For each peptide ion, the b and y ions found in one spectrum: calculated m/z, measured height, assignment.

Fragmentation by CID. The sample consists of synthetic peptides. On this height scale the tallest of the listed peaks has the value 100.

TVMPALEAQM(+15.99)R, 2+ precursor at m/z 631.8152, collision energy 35
201.123 6 b2
322.154 1 y2
332.164 10 b3
450.213 4 y3
466.237 82 y8²⁺
500.254 3 b5
521.250 7 y4
531.757 100 y9²⁺
613.338 10 b6
650.293 12 y5
742.380 4 b7
763.377 5 y6
813.417 1 b8
834.414 2 y7
931.467 63 y8
941.476 1 b9
1062.507 11 y9
1088.511 2 b10

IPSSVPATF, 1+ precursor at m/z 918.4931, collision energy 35
267.134 4 y2
385.208 4 b4
435.224 100 y4
484.277 90 b5
534.292 6 y5
581.329 2 b6
621.324 2 y6
652.366 13 b7
708.356 1 y7
753.414 20 b8
805.409 14 y8

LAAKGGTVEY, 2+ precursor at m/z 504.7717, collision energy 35
182.081 50 y1
185.128 20 b2
256.166 5 b3
311.124 20 y2
349.713 4 b8²⁺
384.261 6 b4
410.192 3 y3
412.711 2 y8²⁺
414.235 63 b9²⁺
441.282 1 b5
448.230 2 y9²⁺
498.303 3 b6
599.351 7 b7
625.283 9 y6
698.420 73 b8
753.378 7 y7
824.415 56 y8
827.462 100 b9
895.452 6 y9

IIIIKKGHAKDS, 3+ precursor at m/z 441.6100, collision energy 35
227.175 6 b2
420.209 1 y4
492.285 12 y9²⁺
548.827 100 y10²⁺
605.369 5 y11²⁺
609.390 1 b11²⁺

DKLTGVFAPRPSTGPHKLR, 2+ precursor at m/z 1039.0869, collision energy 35
614.351 1 b6
650.410 1 y5
658.881 2 y12²⁺
707.431 2 y6
732.415 1 y13²⁺
808.479 1 y7
810.460 2 y15²⁺
831.442 1 b16²⁺
832.456 3 b8
860.984 2 y16²⁺
895.511 5 y8
917.526 1 y17²⁺
952.031 5 b18²⁺
981.573 100 y18²⁺
992.564 8 y9
1085.610 3 b10
1245.717 2 y11
1903.055 3 b18

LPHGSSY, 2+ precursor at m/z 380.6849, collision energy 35
182.081 100 y1
211.144 4 b2
269.113 28 y2
290.148 2 b6²⁺
324.143 4 y6²⁺
348.203 34 b3
356.145 4 y3
405.224 7 b4
413.167 3 y4
492.257 24 b5
550.226 5 y5
579.289 92 b6
647.278 33 y6